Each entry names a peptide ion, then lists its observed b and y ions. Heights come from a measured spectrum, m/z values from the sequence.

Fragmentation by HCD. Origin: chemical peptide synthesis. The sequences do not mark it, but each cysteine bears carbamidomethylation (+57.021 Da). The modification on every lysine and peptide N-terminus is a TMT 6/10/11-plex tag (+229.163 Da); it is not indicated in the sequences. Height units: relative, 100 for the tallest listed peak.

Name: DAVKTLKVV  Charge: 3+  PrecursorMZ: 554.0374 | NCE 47
118.09 [3] = y1
217.15 [2] = y2
345.20 [100] = b1
416.23 [82] = b2
436.78 [22] = b4 2+
487.31 [56] = b5 2+
515.30 [57] = b3
543.85 [27] = b6 2+
573.40 [9] = y6 2+
574.41 [35] = y3
622.94 [3] = y7 2+
658.46 [19] = y8 2+
687.50 [14] = y4
788.54 [20] = y5
872.56 [8] = b4
973.61 [5] = b5

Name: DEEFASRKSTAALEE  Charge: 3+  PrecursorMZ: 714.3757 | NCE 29
148.06 [59] = y1
277.10 [35] = y2
345.20 [100] = b1
390.19 [12] = y3
474.24 [47] = b2
532.76 [24] = b7 2+
603.28 [82] = b3
617.35 [12] = y9 2+
660.87 [12] = y10 2+
696.39 [35] = y11 2+
750.35 [29] = b4
754.91 [12] = b9 2+
769.92 [82] = y12 2+
805.43 [6] = b10 2+
821.39 [18] = b5
834.44 [35] = y13 2+
840.95 [41] = b11 2+
876.47 [71] = b12 2+
898.97 [59] = y14 2+
933.01 [29] = b13 2+
997.53 [18] = b14 2+
1077.60 [6] = y8

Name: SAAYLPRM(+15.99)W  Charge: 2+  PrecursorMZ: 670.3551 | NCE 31
205.10 [10] = y1
317.20 [15] = b1
352.13 [5] = y2
388.24 [13] = b2
459.28 [19] = b3
494.79 [54] = b7 2+
568.31 [14] = b8 2+
605.29 [9] = y4
622.34 [56] = b4
735.42 [100] = b5
832.48 [3] = b6
881.43 [5] = y6
952.47 [5] = y7
1023.51 [8] = y8

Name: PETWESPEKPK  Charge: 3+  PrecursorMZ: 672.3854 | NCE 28
376.28 [13] = y1
415.80 [85] = y3 2+
456.27 [32] = b2
473.33 [80] = y2
480.32 [2] = y4 2+
528.84 [72] = y5 2+
557.31 [16] = b3
572.36 [100] = y6 2+
636.88 [17] = y7 2+
729.92 [18] = y8 2+
743.39 [13] = b4
771.91 [63] = b9 2+
780.45 [37] = y9 2+
830.59 [4] = y3
844.97 [6] = y10 2+
872.44 [28] = b5
959.47 [14] = b6
1056.68 [9] = y5
1143.71 [6] = y6
1185.56 [9] = b8
1272.76 [2] = y7

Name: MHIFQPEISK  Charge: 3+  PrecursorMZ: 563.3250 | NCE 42
249.64 [9] = b2 2+
306.18 [8] = b3 2+
361.21 [27] = b1
376.28 [17] = y1
379.71 [2] = b4 2+
401.75 [1] = y5 2+
443.74 [3] = b5 2+
463.31 [44] = y2
498.27 [100] = b2
576.39 [25] = y3
611.35 [29] = b3
705.43 [10] = y4
758.42 [9] = b4
802.49 [19] = y5
886.48 [2] = b5

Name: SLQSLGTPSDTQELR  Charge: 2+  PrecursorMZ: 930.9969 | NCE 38
175.12 [43] = y1
288.20 [49] = y2
317.20 [64] = b1
417.25 [5] = y3
430.29 [41] = b2
545.30 [6] = y4
558.34 [49] = b3
645.38 [43] = b4
646.35 [100] = y5
758.46 [22] = b5
761.38 [4] = y6
815.48 [25] = b6
848.41 [2] = y7
916.53 [34] = b7
945.46 [26] = y8
1046.51 [4] = y9
1100.61 [2] = b9
1103.53 [23] = y10
1215.64 [11] = b10
1216.62 [13] = y11
1303.65 [15] = y12
1316.69 [2] = b11
1431.71 [6] = y13
1544.79 [5] = y14
1573.79 [3] = b13
1686.87 [2] = b14